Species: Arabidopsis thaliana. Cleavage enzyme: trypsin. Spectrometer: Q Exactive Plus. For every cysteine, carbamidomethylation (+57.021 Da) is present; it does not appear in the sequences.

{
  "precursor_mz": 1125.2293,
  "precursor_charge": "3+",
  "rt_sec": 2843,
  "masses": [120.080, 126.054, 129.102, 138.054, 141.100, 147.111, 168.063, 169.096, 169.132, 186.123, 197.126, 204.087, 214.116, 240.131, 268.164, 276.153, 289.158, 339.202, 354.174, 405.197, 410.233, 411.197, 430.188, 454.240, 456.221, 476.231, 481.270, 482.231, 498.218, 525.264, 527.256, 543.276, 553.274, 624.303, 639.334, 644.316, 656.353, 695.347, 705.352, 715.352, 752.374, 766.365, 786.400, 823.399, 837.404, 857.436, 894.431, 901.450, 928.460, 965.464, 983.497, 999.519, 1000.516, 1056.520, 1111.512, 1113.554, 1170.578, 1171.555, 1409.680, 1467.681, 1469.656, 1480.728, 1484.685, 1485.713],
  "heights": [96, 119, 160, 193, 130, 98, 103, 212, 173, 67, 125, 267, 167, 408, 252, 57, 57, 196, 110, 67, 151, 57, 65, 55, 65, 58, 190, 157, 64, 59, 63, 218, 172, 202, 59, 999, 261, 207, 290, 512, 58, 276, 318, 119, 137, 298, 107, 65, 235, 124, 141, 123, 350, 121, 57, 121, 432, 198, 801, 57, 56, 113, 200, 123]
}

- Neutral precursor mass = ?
  Taking the proton mass 1.00728 off the m/z and then multiplying by 3 gives 3372.666 Da.

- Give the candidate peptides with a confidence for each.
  {"NVTDLIMNVGAGGGGGAPVAAAAPAAGGGAAAAAPAAEEK": "99%"}

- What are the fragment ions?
  644.316 → y6
1409.680 → y17
715.352 → y7
1170.578 → y14
240.131 → int(AAP)
1000.516 → b9
786.400 → y8
857.436 → y9
705.352 → y17++
656.353 → b6
268.164 → int(APV)
928.460 → y10
543.276 → b5
169.096 → int(AP)
1484.685 → b17
339.202 → int(APVA)
481.270 → int(PVAAAA)
169.132 → int(PV-CO)
214.116 → b2
129.102 → y1-H2O
983.497 → b9-NH3
141.100 → int(AP-CO)
197.126 → int(PV)
999.519 → y11
1056.520 → y12
1113.554 → y13
1480.728 → y18
354.174 → int(PAAGG)
147.111 → y1
405.197 → y3
186.123 → a2
456.221 → y10-NH3++
430.188 → b4
901.450 → b8
498.218 → int(PAAEE)
639.334 → b6-NH3
525.264 → b5-H2O
476.231 → y4
411.197 → int(PAAGGG)
1467.681 → b17-NH3
276.153 → y2

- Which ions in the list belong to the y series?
  y1, y2, y3, y4, y6, y7, y8, y9, y10, y11, y12, y13, y14, y17 and y18.

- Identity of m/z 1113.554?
  Ion y13 is the peak at m/z 1113.554: the last 13 residues (GGAAAAAPAAEEK), charge 1+.